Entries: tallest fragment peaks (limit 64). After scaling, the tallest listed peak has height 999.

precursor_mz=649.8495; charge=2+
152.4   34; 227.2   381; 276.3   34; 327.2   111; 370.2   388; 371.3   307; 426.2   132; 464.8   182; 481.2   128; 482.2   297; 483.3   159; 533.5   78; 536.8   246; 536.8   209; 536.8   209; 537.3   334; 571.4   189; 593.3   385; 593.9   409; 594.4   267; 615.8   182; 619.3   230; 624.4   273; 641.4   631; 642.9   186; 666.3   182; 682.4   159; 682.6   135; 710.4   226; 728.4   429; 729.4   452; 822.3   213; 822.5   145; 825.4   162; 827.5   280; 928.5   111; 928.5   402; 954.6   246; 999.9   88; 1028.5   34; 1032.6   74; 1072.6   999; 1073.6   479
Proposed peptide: LIGSTVIDHDTK (near certain)
Modified residues: none
Elemental formula: C56H95N15O20
Precursor error: -2.6 ppm
Explained intensity: 42%
Bond coverage: 5 of 11
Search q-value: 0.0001
Protein match: Bypass of stop codon protein 2 (BSC2, Q05611)
Position in protein: 10-21
Taxon: Saccharomyces cerevisiae
Order not shown by the fragments: G3-S4, I7-K12
What each peak is:
152.4   34 [?]; 227.2   381 [b_2+]; 276.3   34 [?]; 327.2   111 [?]; 370.2   388 [?]; 371.3   307 [?]; 426.2   132 [?]; 464.8   182 [y_8++]; 481.2   128 [?]; 482.2   297 [y_4-H2O+]; 483.3   159 [?]; 533.5   78 [?]; 536.8   246 [y_10++]; 536.8   209 [?]; 536.8   209 [?]; 537.3   334 [?]; 571.4   189 [b_6+]; 593.3   385 [y_11++]; 593.9   409 [?]; 594.4   267 [?]; 615.8   182 [?]; 619.3   230 [?]; 624.4   273 [?]; 641.4   631 [?]; 642.9   186 [?]; 666.3   182 [?]; 682.4   159 [?]; 682.6   135 [?]; 710.4   226 [y_6-H2O+]; 728.4   429 [y_6+]; 729.4   452 [?]; 822.3   213 [?]; 822.5   145 [?]; 825.4   162 [?]; 827.5   280 [y_7+]; 928.5   111 [?]; 928.5   402 [y_8+]; 954.6   246 [?]; 999.9   88 [?]; 1028.5   34 [?]; 1032.6   74 [?]; 1072.6   999 [y_10+]; 1073.6   479 [y_10+ 13C]

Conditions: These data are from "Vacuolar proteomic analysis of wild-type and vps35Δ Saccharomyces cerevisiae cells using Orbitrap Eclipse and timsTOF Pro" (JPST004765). Taxon: Saccharomyces cerevisiae. Recorded for this sample: strain: BY4741; material: isolated vacuoles; genotype: vps35 deletion; time: stationary phase. Proteins were cut into peptides with trypsin. Expect fragment mass errors of up to 0.5 m/z.